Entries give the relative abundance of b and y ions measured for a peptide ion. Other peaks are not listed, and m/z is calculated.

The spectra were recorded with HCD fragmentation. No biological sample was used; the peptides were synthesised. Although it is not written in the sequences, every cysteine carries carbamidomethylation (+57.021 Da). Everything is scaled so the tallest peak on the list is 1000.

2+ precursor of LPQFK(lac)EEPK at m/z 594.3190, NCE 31
#1 147.113; 228 (y1+)
#2 211.144; 108 (b2+)
#3 244.166; 483 (y2+)
#4 339.203; 63 (b3+)
#5 486.271; 60 (b4+)
#6 489.251; 20 (y7++)
#7 502.251; 78 (y4+)
#8 521.266; 5 (b8++)
#9 537.777; 1000 (y8++)
#10 686.387; 41 (b5+)
#11 702.367; 151 (y5+)
#12 815.430; 25 (b6+)
#13 849.435; 280 (y6+)
#14 944.472; 57 (b7+)
#15 977.494; 171 (y7+)
#16 1041.525; 6 (b8+)
#17 1074.547; 110 (y8+)

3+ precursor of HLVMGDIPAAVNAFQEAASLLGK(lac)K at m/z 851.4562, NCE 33
#1 147.113; 104 (y1+)
#2 241.133; 26 (b4++)
#3 251.150; 208 (b2+)
#4 347.229; 126 (y2+)
#5 350.219; 124 (b3+)
#6 383.699; 35 (b7++)
#7 404.250; 427 (y3+)
#8 432.226; 236 (b8++)
#9 467.744; 167 (b9++)
#10 481.259; 54 (b4+)
#11 503.263; 235 (b10++)
#12 517.334; 263 (y4+)
#13 538.281; 24 (b5+)
#14 552.797; 84 (b11++)
#15 609.819; 21 (b12++)
#16 630.419; 115 (y5+)
#17 645.337; 338 (b13++)
#18 653.308; 286 (b6+)
#19 717.451; 321 (y6+)
#20 766.392; 1000 (b7+)
#21 788.488; 290 (y7+)
#22 847.422; 43 (b16++)
#23 859.525; 320 (y8+)
#24 934.482; 229 (b9+)
#25 988.567; 408 (y9+)
#26 1005.519; 471 (b10+)
#27 1104.587; 220 (b11+)
#28 1116.626; 263 (y10+)
#29 1218.630; 58 (b12+)
#30 1263.694; 264 (y11+)
#31 1289.667; 128 (b13+)
#32 1334.731; 92 (y12+)
#33 1436.735; 85 (b14+)
#34 1448.774; 132 (y13+)
#35 1547.843; 31 (y14+)

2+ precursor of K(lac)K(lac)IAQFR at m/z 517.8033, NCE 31
#1 175.119; 152 (y1+)
#2 322.187; 93 (y2+)
#3 401.239; 326 (b2+)
#4 450.246; 98 (y3+)
#5 514.324; 137 (b3+)
#6 521.283; 520 (y4+)
#7 585.361; 24 (b4+)
#8 634.367; 1000 (y5+)
#9 713.419; 7 (b5+)
#10 860.488; 2 (b6+)

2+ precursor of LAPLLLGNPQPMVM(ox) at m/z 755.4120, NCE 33
#1 166.053; 632 (y1+)
#2 185.128; 81 (b2+)
#3 265.122; 727 (y2+)
#4 282.181; 130 (b3+)
#5 395.265; 155 (b4+)
#6 396.162; 34 (y3+)
#7 493.215; 1000 (y4+)
#8 508.349; 217 (b5+)
#9 621.433; 105 (b6+)
#10 678.455; 34 (b7+)
#11 718.326; 191 (y6+)
#12 792.498; 66 (b8+)
#13 1017.609; 120 (b10+)

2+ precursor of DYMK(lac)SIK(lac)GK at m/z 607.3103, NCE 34
#1 147.113; 230 (y1+)
#2 204.134; 444 (y2+)
#3 279.098; 516 (b2+)
#4 402.745; 65 (y6++)
#5 404.250; 756 (y3+)
#6 410.138; 60 (b3+)
#7 468.265; 125 (y7++)
#8 517.334; 203 (y4+)
#9 604.366; 1000 (y5+)
#10 610.254; 41 (b4+)
#11 804.483; 799 (y6+)
#12 935.523; 522 (y7+)

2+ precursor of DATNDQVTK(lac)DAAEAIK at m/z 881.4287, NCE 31
#1 147.113; 347 (y1+)
#2 187.071; 389 (b2+)
#3 260.197; 198 (y2+)
#4 288.119; 238 (b3+)
#5 331.234; 308 (y3+)
#6 402.162; 52 (b4+)
#7 460.277; 218 (y4+)
#8 509.774; 17 (y9++)
#9 517.189; 201 (b5+)
#10 523.243; 30 (b9++)
#11 531.314; 314 (y5+)
#12 559.309; 4 (y10++)
#13 580.757; 5 (b10++)
#14 602.351; 247 (y6+)
#15 616.276; 15 (b11++)
#16 623.338; 50 (y11++)
#17 645.247; 68 (b6+)
#18 651.794; 13 (b12++)
#19 716.315; 36 (b13++)
#20 717.378; 564 (y7+)
#21 744.316; 71 (b7+)
#22 788.397; 27 (y14++)
#23 808.376; 26 (b15++)
#24 823.915; 18 (y15++)
#25 845.364; 55 (b8+)
#26 917.494; 359 (y8+)
#27 1018.542; 1000 (y9+)
#28 1117.610; 446 (y10+)
#29 1245.668; 235 (y11+)
#30 1302.581; 7 (b12+)
#31 1360.695; 200 (y12+)
#32 1474.738; 14 (y13+)

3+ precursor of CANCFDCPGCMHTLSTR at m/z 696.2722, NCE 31
#1 175.119; 355 (y1+)
#2 232.075; 780 (b2+)
#3 276.167; 132 (y2+)
#4 346.118; 458 (b3+)
#5 357.698; 24 (y6++)
#6 363.199; 286 (y3+)
#7 423.219; 39 (y7++)
#8 476.283; 212 (y4+)
#9 503.234; 127 (y8++)
#10 506.149; 67 (b4+)
#11 531.745; 132 (y9++)
#12 577.330; 445 (y5+)
#13 580.271; 1000 (y10++)
#14 660.286; 467 (y11++)
#15 714.389; 305 (y6+)
#16 717.800; 290 (y12++)
#17 768.244; 47 (b6+)
#18 791.334; 257 (y13++)
#19 845.430; 258 (y7+)
#20 871.349; 158 (y14++)
#21 928.275; 9 (b7+)
#22 928.371; 111 (y15++)
#23 963.889; 35 (y16++)
#24 1005.460; 159 (y8+)
#25 1062.482; 186 (y9+)
#26 1159.535; 802 (y10+)
#27 1319.565; 78 (y11+)
#28 1434.592; 93 (y12+)
#29 1581.661; 4 (y13+)